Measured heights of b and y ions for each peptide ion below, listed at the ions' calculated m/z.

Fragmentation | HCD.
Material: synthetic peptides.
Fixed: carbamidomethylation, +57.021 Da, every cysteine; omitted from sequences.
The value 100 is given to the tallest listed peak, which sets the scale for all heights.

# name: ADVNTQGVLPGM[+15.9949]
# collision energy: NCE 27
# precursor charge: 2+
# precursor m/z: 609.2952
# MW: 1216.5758
No.,mz,abundance [%],assignment
1,166.0532,27,y1
2,223.0747,11,y2
3,286.1397,1,b3
4,320.1275,100,y3
5,433.2115,30,y4
6,501.2303,4,b5
7,589.3014,2,y6
8,629.2889,3,b6
9,686.3104,3,b7
10,785.3788,8,b8
11,898.4629,6,b9
//

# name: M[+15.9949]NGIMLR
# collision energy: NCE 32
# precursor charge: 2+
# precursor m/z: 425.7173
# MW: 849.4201
No.,mz,abundance [%],assignment
1,175.1190,96,y1
2,262.0856,15,b2
3,288.2030,55,y2
4,319.1071,5,b3
5,419.2435,100,y3
6,532.3276,27,y4
7,589.3490,68,y5
8,703.3920,34,y6
//

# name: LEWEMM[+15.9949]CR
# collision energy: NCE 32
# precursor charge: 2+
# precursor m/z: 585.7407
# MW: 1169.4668
No.,mz,abundance [%],assignment
1,175.1190,26,y1
2,243.1339,53,b2
3,335.1496,17,y2
4,429.2133,6,b3
5,464.6773,16,y6(2+)
6,482.1850,16,y3
7,529.1986,3,y7(2+)
8,558.2559,6,b4
9,613.2255,67,y4
10,742.2681,75,y5
11,928.3474,100,y6
12,1057.3900,16,y7
//

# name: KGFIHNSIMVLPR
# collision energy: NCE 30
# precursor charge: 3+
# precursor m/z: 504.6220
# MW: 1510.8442
No.,mz,abundance [%],assignment
1,175.1190,27,y1
2,272.1717,13,y2
3,292.1712,5,b5(2+)
4,349.1927,16,b6(2+)
5,385.2558,23,y3
6,392.7086,41,b7(2+)
7,449.2507,13,b8(2+)
8,484.3242,42,y4
9,514.7709,11,b9(2+)
10,533.7949,6,y9(2+)
11,564.3051,5,b10(2+)
12,583.3351,20,b5
13,615.3647,100,y5
14,692.3819,22,y12(2+)
15,697.3780,5,b6
16,728.4487,19,y6
17,784.4100,8,b7
18,815.4808,18,y7
19,897.4941,10,b8
20,929.5237,13,y8
//

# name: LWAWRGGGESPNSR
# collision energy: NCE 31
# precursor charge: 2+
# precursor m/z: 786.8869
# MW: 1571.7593
No.,mz,abundance [%],assignment
1,175.1190,41,y1
2,262.1510,13,y2
3,300.1707,42,b2
4,371.2078,16,b3
5,473.2467,23,y4
6,508.7470,8,y10(2+)
7,550.7672,5,b10(2+)
8,557.2871,5,b4
9,560.2787,100,y5
10,601.7867,5,y11(2+)
11,637.3052,11,y12(2+)
12,699.8311,5,b13(2+)
13,713.3882,30,b5
14,730.3449,11,y13(2+)
15,746.3428,7,y7
16,803.3642,13,y8
17,827.4311,6,b7
18,860.3857,82,y9
19,1013.4952,70,b9
20,1100.5272,38,b10
21,1311.6229,15,b12
22,1398.6549,17,b13
//

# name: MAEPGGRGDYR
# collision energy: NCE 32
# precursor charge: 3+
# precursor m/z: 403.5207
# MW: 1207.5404
No.,mz,abundance [%],assignment
1,175.1190,9,y1
2,203.0849,12,b2
3,332.1275,2,b3
4,333.6695,1,y5(2+)
5,338.1823,100,y2
6,362.1803,1,y6(2+)
7,390.6910,5,y7(2+)
8,436.1900,1,b9(2+)
9,439.2174,48,y8(2+)
10,453.2092,1,y3
11,503.7387,7,y9(2+)
12,510.2307,3,y4
13,539.2573,23,y10(2+)
14,780.3748,1,y7
15,877.4275,1,y8
//

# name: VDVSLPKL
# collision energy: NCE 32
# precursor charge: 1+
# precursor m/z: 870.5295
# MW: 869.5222
No.,mz,abundance [%],assignment
1,215.1026,8,b2
2,260.1969,16,y2
3,314.1711,8,b3
4,357.2496,100,y3
5,401.2031,13,b4
6,470.3337,8,y4
7,514.2871,3,b5
8,557.3657,5,y5
9,656.4341,12,y6
//

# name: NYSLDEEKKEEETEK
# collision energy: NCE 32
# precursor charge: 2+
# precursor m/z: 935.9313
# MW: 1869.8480
No.,mz,abundance [%],assignment
1,147.1128,30,y1
2,276.1554,20,y2
3,278.1135,100,b2
4,365.1456,22,b3
5,377.2031,34,y3
6,593.2566,16,b5
7,635.2883,17,y5
8,764.3309,28,y6
9,797.3781,78,y13(2+)
10,878.9098,22,y14(2+)
11,892.4258,38,y7
12,1020.5208,34,y8
13,1107.5317,19,b9
14,1278.6060,32,y10
15,1393.6329,40,y11
16,1494.6594,17,b12
17,1506.7169,23,y12
18,1593.7490,39,y13
//

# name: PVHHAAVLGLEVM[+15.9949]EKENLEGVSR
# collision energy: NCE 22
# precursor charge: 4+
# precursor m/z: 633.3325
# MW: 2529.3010
No.,mz,abundance [%],assignment
1,175.1190,4,y1
2,262.1510,4,y2
3,271.6453,8,b5(2+)
4,307.1639,30,b6(2+)
5,356.6981,61,b7(2+)
6,413.2401,82,b8(2+)
7,418.2408,47,y4
8,441.7509,47,b9(2+)
9,469.5696,10,y12(3+)
10,471.2463,5,b4
11,498.2929,40,b10(2+)
12,512.5839,5,y13(3+)
13,516.2776,5,y9(2+)
14,542.2834,4,b5
15,547.2834,35,y5
16,550.2786,13,y14(3+)
17,562.8142,62,b11(2+)
18,569.2857,11,y15(3+)
19,580.7990,12,y10(2+)
20,586.3065,5,b16(3+)
21,606.9804,27,y16(3+)
22,612.3484,24,b12(2+)
23,613.3205,30,b6
24,624.3209,30,b17(3+)
25,654.3167,44,y11(2+)
26,660.3675,8,y6
27,662.0156,16,b18(3+)
28,685.8661,11,b13(2+)
29,703.8508,69,y12(2+)
30,712.3889,46,b7
31,750.3874,48,b14(2+)
32,768.3721,56,y13(2+)
33,774.4105,5,y7
34,814.4349,5,b15(2+)
35,824.9142,26,y14(2+)
36,853.4249,100,y15(2+)
37,878.9562,6,b16(2+)
38,882.4944,15,b9
39,909.9669,24,y16(2+)
40,935.9777,13,b17(2+)
41,1124.6211,6,b11
//

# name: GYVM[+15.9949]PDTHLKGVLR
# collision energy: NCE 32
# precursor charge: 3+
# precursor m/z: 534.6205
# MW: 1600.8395
No.,mz,abundance [%],assignment
1,175.1190,8,y1
2,221.0921,21,b2
3,286.6976,1,y5(2+)
4,288.2030,2,y2
5,320.1605,18,b3
6,343.2396,1,y6(2+)
7,411.7690,4,y7(2+)
8,444.2929,12,y4
9,462.2929,21,y8(2+)
10,467.1959,3,b4
11,519.8063,6,y9(2+)
12,568.3328,100,y10(2+)
13,572.3879,16,y5
14,641.8505,29,y11(2+)
15,685.4719,9,y6
16,691.3846,9,y12(2+)
17,822.5308,4,y7
18,923.5785,4,y8
19,1038.6055,2,y9
20,1135.6582,7,y10
//

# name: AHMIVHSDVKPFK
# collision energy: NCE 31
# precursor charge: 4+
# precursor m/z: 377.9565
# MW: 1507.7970
No.,mz,abundance [%],assignment
1,147.1128,63,y1
2,196.1206,20,y3(2+)
3,209.1033,100,b2
4,227.1176,1,b4(2+)
5,260.1681,2,y4(2+)
6,294.1812,61,y2
7,309.7023,11,y5(2+)
8,340.1438,49,b3
9,345.1812,15,b6(2+)
10,367.2158,1,y6(2+)
11,388.6972,6,b7(2+)
12,391.2340,100,y3
13,446.2107,34,b8(2+)
14,453.2278,22,b4
15,479.2613,15,y8(2+)
16,495.7449,2,b9(2+)
17,519.3289,16,y4
18,528.7955,4,y9(2+)
19,552.2963,23,b5
20,618.3973,10,y5
21,733.4243,3,y6
22,891.4141,3,b8
//

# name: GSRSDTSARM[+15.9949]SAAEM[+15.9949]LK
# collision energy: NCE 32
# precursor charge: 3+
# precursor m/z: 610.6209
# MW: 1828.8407
No.,mz,abundance [%],assignment
1,147.1128,100,y1
2,260.1969,30,y2
3,407.2323,15,y3
4,459.7230,16,b9(2+)
5,503.2209,78,b5
6,570.2810,12,y10(2+)
7,612.2753,18,b12(2+)
8,647.7939,43,b13(2+)
9,664.3209,20,y12(2+)
10,678.3491,11,y6
11,712.3151,91,b14(2+)
12,721.8344,36,y13(2+)
13,765.3811,32,y7
14,785.8328,51,b15(2+)
15,842.3749,18,b16(2+)
//

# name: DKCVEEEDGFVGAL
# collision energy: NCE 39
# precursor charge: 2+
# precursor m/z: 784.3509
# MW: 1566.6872
No.,mz,abundance [%],assignment
1,132.1019,100,y1
2,203.1390,46,y2
3,244.1292,20,b2
4,260.1605,14,y3
5,359.2289,6,y4
6,404.1598,32,b3
7,503.2282,22,b4
8,632.2708,17,b5
9,761.3134,10,b6
10,890.3560,10,b7
11,1005.3830,5,b8
12,1062.4044,23,b9
13,1209.4729,8,b10
//